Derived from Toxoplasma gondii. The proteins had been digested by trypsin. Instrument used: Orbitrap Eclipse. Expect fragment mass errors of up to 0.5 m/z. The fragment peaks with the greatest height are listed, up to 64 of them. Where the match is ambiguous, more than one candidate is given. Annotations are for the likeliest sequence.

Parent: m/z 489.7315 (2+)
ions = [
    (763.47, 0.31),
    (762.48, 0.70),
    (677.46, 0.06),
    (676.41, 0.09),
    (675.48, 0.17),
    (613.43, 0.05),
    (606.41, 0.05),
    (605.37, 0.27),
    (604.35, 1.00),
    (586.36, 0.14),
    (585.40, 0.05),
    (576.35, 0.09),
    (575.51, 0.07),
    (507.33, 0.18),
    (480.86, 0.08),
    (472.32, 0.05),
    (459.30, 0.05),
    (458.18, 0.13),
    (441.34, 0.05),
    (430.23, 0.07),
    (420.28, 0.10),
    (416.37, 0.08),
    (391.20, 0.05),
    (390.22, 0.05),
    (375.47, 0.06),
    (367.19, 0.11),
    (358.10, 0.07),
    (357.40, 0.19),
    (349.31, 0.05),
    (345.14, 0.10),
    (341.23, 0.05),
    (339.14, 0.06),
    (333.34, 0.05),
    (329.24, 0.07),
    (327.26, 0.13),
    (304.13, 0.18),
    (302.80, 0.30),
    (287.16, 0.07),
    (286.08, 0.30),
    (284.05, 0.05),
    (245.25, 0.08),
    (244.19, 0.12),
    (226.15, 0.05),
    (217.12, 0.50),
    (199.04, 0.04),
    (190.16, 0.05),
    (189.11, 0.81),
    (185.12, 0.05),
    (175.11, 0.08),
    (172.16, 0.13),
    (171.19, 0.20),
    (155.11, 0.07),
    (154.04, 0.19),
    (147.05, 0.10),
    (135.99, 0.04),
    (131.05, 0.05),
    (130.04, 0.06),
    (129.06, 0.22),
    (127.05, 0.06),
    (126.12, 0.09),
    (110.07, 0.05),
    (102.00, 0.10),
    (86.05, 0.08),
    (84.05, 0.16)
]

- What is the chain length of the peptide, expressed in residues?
  9 residues in total.

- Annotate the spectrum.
  y1 +K	147.05
y3 +C(cam)L	420.28
y4 +S	507.33
y5 +P	604.35
y5^2+	302.80
y6 +A	675.48
y7 +S	762.48
b2 +SE	217.12
b3 +S	304.13
b5 +AP	472.32
y1-H2O	129.06
y5-H2O	586.36
b2-H2O	199.04
b3-H2O	286.08
a2	189.11
precursor-H2O^2+	480.86
immonium L/I	86.05
y5 iso1	605.37
y6 iso1	676.41
y7 iso1	763.47

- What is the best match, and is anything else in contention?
  - SESAPSC(cam)LK - secure

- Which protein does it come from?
  Uncharacterized protein (TGME49_234250, S8ETW5), residues 1785 to 1793.